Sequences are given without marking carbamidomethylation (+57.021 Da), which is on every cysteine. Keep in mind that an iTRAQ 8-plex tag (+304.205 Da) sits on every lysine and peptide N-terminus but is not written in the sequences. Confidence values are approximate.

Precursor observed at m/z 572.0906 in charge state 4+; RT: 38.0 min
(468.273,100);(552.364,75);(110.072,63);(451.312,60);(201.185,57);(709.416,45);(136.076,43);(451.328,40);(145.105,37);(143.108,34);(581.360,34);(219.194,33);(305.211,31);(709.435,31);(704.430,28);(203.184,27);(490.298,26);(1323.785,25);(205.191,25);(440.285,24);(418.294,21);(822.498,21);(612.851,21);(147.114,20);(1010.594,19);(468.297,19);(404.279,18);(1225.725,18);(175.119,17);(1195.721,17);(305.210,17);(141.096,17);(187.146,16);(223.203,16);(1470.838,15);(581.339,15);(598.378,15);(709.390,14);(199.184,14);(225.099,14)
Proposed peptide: YLQIIFLHSNSITK - very strong
Modifications: only the fixed ones; Monoisotopic mass: 2284.3405 Da; Precursor error: -3.1 ppm; Explained intensity: 45%; Bonds covered: 7 of 13; Protein match: Asporin (ASPN, A0ABI7X2L0); Residues: 305-318; Precursor neutral mass: 2284.333 Da
What each peak is: 110.072 = H immonium, 136.076 = Y immonium, 225.099 = internal HS, 305.211 = cleaved tag, 440.285 = a1, 451.312 = y1, 468.273 = b1, 552.364 = y2, 581.360 = b2, 709.416 = b3, 822.498 = b4, 1195.721 = b7

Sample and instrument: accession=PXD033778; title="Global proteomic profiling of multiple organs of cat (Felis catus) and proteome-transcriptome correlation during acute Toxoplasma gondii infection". Taxon: Felis catus. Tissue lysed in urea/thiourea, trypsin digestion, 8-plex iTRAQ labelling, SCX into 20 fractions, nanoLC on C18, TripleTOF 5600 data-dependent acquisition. Protease: trypsin. Mass spectrometer used: TripleTOF 5600.